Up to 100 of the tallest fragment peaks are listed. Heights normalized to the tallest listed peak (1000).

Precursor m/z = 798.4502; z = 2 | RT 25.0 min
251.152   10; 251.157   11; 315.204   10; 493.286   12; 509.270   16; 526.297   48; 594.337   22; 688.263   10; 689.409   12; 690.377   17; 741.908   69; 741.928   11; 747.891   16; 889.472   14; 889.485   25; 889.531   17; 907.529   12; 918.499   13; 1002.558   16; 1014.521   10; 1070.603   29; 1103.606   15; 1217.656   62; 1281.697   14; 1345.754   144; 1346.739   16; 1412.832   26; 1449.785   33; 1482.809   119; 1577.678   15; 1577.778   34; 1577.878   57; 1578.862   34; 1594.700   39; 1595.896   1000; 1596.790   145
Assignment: IHKNTISIYPNPAK, high
Elemental formula: C73H118N20O20 | Error: +1.7 ppm | Taxon: Chryseobacterium nematophagum | Measured neutral mass: 1594.886 Da | Stretches of unproven order: S7-I8, P10-N11, P12-A13
Annotated peaks:
315.204  y3
526.297  y5
889.472  y8
1002.558  y9
1103.606  y10
1217.656  y11
1345.754  y12
1482.809  y13
741.908  y13++
251.152  b2
493.286  b4
594.337  b5
907.529  b8
1070.603  b9
1281.697  b11
1449.785  b13
509.270  y5-NH3
689.409  b6-H2O
889.531  b8-H2O
1595.896  p

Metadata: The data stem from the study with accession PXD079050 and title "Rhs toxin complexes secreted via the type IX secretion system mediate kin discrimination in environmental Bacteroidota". Derived from Chryseobacterium nematophagum. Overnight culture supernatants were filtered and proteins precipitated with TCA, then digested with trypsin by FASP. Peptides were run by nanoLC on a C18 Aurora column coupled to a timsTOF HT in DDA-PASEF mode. Sample conditions: material: culture supernatant (secreted proteins); genotype: wild type; time: overnight culture; extract: TCA precipitation. The protease used was trypsin. Instrument used: timsTOF HT.